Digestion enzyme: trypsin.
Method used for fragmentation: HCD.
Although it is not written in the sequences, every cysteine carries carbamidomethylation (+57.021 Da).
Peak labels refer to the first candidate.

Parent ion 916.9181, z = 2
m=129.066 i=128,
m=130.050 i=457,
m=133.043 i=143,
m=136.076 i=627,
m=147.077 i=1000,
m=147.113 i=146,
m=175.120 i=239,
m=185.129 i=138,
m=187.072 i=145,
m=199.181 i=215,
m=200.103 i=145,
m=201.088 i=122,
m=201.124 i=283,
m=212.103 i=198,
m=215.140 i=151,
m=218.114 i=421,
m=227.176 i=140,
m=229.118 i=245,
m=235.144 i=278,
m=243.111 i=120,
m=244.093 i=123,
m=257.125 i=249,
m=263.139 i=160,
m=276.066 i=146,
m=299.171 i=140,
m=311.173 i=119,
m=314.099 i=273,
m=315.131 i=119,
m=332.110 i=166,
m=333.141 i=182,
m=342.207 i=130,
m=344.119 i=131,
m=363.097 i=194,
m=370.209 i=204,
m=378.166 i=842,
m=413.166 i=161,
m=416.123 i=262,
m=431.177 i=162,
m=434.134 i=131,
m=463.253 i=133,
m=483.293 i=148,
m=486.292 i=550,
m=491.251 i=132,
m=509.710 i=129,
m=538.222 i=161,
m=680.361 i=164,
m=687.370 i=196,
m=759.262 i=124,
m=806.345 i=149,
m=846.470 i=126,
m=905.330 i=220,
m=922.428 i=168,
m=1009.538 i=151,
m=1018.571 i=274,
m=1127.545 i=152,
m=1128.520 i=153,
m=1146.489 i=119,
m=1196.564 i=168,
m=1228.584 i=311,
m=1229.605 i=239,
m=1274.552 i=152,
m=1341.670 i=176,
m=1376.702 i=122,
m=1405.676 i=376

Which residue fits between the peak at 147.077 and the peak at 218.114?
Measured gap 71.037 versus residue mass 71.037: a match to alanine (A).

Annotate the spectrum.
147.077 (y1); 218.114 (y2); 333.141 (y3); 687.370 (y6); 276.066 (b2); 363.097 (b3); 434.134 (b4); 905.330 (b9); 129.066 (y1-H2O); 130.050 (y1-NH3); 200.103 (y2-H2O); 201.088 (y2-NH3); 315.131 (y3-H2O); 416.123 (b4-H2O); 759.262 (b7-H2O); 133.043 (a1); 244.093 (int DAG); 257.125 (int GAQ); 299.171 (int AGLG); 370.209 (int LGAQ)

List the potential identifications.
#1 CDSALDDAGLGAQLIDAQ, 99%